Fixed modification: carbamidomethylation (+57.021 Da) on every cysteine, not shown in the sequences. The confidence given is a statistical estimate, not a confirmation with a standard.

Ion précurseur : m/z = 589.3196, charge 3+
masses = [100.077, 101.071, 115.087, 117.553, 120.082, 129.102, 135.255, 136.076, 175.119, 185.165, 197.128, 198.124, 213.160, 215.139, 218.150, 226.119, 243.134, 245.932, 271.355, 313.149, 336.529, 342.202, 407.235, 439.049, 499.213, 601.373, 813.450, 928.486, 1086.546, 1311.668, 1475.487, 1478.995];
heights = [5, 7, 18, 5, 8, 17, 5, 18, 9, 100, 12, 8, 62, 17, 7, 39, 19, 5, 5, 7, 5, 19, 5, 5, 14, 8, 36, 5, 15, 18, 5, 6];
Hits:
#1 VIELPQSADPDKVQAR - confident
Molecular formula: C76H128N22O26
Mass error: -0.0 ppm
Backbone bonds with an ion: 8 of 15
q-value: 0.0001
From protein: Hsp20/alpha crystallin family protein (ibpA1, Q0KBR3)
Measured neutral mass: 1764.937 Da
Order taken from the database: V1-I2, P5-Q6, S7-A8, P10-D11, K12-A15
Fragment annotation:
imm. Q 101.071
y1 175.119
a2 185.165
internal PQ-CO 198.124
b2 213.160
internal IE-CO 215.139
internal PQ 226.119
internal IE 243.134
internal PQS 313.149
b3 342.202
y7²⁺ 407.235
internal PQSAD 499.213
y5 601.373
y7 813.450
y8 928.486
y10 1086.546
y12 1311.668

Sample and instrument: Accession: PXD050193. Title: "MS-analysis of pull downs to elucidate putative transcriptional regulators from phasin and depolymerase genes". Sample source (organism): Cupriavidus necator H16. Experimental condition: strain: Re2058/pCB113 (derived from H16); material: promoter pull-down eluate from crude protein extract; medium: mineral salts medium with canola oil and urea; treatment: promoter DNA pull-down. Proteolysis was carried out with trypsin. MS instrument: Q Exactive HF. Peaks come from MaxQuant's processed lists, in which most multiply charged fragments are given as 1+.